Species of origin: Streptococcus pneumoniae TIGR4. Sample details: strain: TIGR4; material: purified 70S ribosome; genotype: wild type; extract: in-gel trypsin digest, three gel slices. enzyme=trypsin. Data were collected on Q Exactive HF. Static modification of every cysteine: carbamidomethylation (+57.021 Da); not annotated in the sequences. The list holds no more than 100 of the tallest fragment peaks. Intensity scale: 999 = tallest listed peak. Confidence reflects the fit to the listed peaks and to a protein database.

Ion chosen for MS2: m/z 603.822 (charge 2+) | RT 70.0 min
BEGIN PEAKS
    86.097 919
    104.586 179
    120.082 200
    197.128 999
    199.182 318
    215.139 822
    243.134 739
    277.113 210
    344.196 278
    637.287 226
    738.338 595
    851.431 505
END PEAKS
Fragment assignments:
y5	637.287
y6	738.338
y7	851.431
b2	243.134
a2	215.139
immonium L/I	86.097
immonium F	120.082
Peptide call: ELILTEFEGR
Confidence: probable
Also possible: nothing close
PTMs: none; Theoretical neutral mass: 1205.6292 Da; Share of listed intensity explained: 67%